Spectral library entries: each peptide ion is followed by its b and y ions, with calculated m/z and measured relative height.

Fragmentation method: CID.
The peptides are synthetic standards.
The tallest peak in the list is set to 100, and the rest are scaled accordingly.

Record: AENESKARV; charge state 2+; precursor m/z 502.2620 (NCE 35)
201.0870|13 [b2] 274.1874|9 [y2] 280.6794|6 [y5²⁺] 315.1299|4 [b3] 345.2245|33 [y3] 402.2221|100 [y7²⁺] 443.7225|66 [b8²⁺] 444.1725|33 [b4]
466.7434|19 [y8²⁺] 473.3195|26 [y4] 531.2045|6 [b5] 560.3515|57 [y5] 659.2995|3 [b6] 689.3940|20 [y6] 730.3366|4 [b7] 803.4370|31 [y7]
886.4377|4 [b8]

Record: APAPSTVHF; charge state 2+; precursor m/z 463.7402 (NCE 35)
166.0863|4 [y1] 169.0972|31 [b2] 240.1343|31 [b3] 303.1452|7 [y2] 337.1870|1 [b4] 344.1767|26 [y6²⁺] 379.6952|38 [y7²⁺] 381.2007|35 [b8²⁺]
402.2136|2 [y3] 428.2216|82 [y8²⁺] 503.2613|2 [y4] 590.2933|9 [y5] 624.3351|5 [b7] 687.3461|100 [y6] 758.3832|42 [y7] 761.3940|4 [b8]
855.4359|2 [y8]

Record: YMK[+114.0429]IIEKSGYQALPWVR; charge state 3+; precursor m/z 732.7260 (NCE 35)
279.1634|3 [y4²⁺] 295.1111|2 [b2] 435.2532|2 [y7²⁺] 460.2667|2 [y3] 516.7849|2 [y8²⁺] 537.2490|23 [b3] 545.2957|2 [y9²⁺] 554.2970|4 [b8²⁺]
557.3195|100 [y4] 582.8077|5 [b9²⁺] 650.3331|18 [b4] 652.8591|12 [y11²⁺] 664.3394|11 [b10²⁺] 670.4035|28 [y5] 717.3804|10 [y12²⁺] 741.4406|31 [y6]
763.4171|27 [b5] 773.9225|20 [y13²⁺] 820.4293|87 [b13²⁺] 830.4645|28 [y14²⁺] 869.4992|18 [y7] 892.4597|7 [b6] 951.5334|23 [y15²⁺] 961.9953|2 [b15²⁺]
1011.5295|7 [b16²⁺] 1017.0536|1 [y16²⁺] 1020.5547|2 [b7] 1032.5625|4 [y8] 1089.5840|4 [y9] 1107.5867|2 [b8] 1164.6082|3 [b9] 1176.6160|3 [y10]
1327.6715|4 [b10]